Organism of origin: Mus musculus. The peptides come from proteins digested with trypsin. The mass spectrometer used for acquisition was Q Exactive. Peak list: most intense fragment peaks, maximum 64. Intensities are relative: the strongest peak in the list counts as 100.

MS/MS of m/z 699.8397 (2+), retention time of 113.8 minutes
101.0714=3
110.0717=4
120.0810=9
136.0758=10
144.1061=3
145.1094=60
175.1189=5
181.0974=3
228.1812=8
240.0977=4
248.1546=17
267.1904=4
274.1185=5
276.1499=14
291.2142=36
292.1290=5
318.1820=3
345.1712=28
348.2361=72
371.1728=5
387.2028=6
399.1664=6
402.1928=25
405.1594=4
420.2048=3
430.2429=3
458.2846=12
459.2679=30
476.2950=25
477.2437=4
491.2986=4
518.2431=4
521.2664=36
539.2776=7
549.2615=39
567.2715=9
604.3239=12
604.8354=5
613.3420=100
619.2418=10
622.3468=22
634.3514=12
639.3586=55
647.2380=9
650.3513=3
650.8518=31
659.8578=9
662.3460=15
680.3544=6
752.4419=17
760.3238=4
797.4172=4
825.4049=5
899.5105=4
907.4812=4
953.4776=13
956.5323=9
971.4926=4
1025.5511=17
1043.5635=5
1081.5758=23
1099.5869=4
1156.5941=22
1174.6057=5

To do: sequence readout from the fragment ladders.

A precursor at m/z 699.8397 with charge 2+ means a neutral mass of 1397.665 Da.

For the y series, read from the C-terminus and start from water plus a proton (19.018):
y1 291.2142: +272.1964 = K(+144.10)
y2 348.2361: +57.0219 = G
y3 476.2950: +128.0589 = Q
y4 639.3586: +163.0636 = Y
y5 752.4419: +113.0833 = L/I
y6 899.5105: +147.0686 = F
y7 956.5323: +57.0218 = G
Delta mass, final y ion to intact peptide (MH+): 442.14 = a gap, not read here

b-ion series, N-terminus onward, starting at 1.007 (a proton):
b1 276.1499: +275.1426 = M with the terminal +144.10
b? 647.2380: +371.0881 = a gap, not read here
b? 760.3238: +113.0858 = L/I

The complement of y 956.5323 lies 167.00 from b 276.1499: S(+79.97)

Peptide matched to the spectrum: (itraq4)-MS(ph)GFIYQGK(itraq4), computed mass 1397.666 Da. The ladders do not distinguish L from I.

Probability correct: 99%
Peak identities: [(101.0714, "imm. Q"), (120.0810, "imm. F"), (136.0758, "imm. Y"), (145.1094, "tag ion"), (248.1546, "a1"), (276.1499, "b1"), (291.2142, "y1"), (292.1290, "int(YQ)"), (318.1820, "int(GFI)"), (345.1712, "b2-H3PO4"), (348.2361, "y2"), (402.1928, "b3-H3PO4"), (458.2846, "y3-H2O"), (459.2679, "y3-NH3"), (476.2950, "y3"), (549.2615, "b4-H3PO4"), (619.2418, "a4"), (639.3586, "y4"), (647.2380, "b4"), (650.8518, "p-H3PO4++"), (662.3460, "b5-H3PO4"), (752.4419, "y5"), (760.3238, "b5"), (825.4049, "b6-H3PO4"), (899.5105, "y6"), (956.5323, "y7"), (1025.5511, "y8-H3PO4")]